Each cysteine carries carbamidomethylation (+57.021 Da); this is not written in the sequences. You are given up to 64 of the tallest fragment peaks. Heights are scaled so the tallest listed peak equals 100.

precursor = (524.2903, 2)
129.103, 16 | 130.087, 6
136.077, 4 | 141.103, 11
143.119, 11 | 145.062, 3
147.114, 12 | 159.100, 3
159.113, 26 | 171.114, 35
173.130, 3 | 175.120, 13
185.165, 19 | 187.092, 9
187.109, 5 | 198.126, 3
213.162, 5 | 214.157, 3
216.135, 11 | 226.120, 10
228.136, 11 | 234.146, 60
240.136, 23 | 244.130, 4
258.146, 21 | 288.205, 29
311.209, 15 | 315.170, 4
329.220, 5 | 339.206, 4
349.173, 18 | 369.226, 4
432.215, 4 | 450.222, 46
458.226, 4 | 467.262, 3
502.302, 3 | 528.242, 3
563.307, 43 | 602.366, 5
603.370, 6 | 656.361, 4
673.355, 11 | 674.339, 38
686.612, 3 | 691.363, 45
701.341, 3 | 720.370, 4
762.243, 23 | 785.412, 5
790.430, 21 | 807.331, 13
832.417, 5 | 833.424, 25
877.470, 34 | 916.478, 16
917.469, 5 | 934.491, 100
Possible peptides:
* IGSVQLTDSK | 99%
Chemical formula: C44H78N12O17
Monoisotopic mass: 1046.5608 Da
Mass error: +5.0 ppm
Explained intensity: 74%
Cleavages seen: 9 of 9
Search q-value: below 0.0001
Neutral mass: 1046.566 Da
Explained peaks: y1 +K 147.11; y2 +S 234.15; y3 +D 349.17; y4 +T 450.22; y5 +L 563.31; y6 +Q 691.36; y7 +V 790.43; y8 +S 877.47; y9 +G 934.49; b2 +IG 171.11; b3 +S 258.15; y1-H2O 129.10; y1-NH3 130.09; y2-H2O 216.14; y4-H2O 432.22; y6-H2O 673.36; y6-NH3 674.34; y9-H2O 916.48; y9-NH3 917.47; b3-H2O 240.14; b4-H2O 339.21; b5-H2O 467.26; a2 143.12; int. GS 145.06; int. SV-CO 159.11; int. SV 187.11; int. GSV-H2O 226.12; int. VQ 228.14; int. GSV 244.13; int. SVQ 315.17; int. QLTD 458.23

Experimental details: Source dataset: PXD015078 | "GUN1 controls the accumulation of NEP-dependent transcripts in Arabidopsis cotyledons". Source organism: Arabidopsis thaliana. Soluble protein extracts from 6-day-old seedlings grown on plates with or without the plastid translation inhibitor lincomycin were analysed by DDA proteomics to find chloroplast transit peptide fragments. Wild type and gun1 mutants were compared; the runs here are wild type (Col-0) only. Recorded for this sample: strain: Col-0; genotype: wild type; material: seedlings (cotyledons); treatment: lincomycin; time: 6 days after sowing; extract: soluble protein fraction. Digestion enzyme: trypsin. The instrument in this experiment was Q Exactive.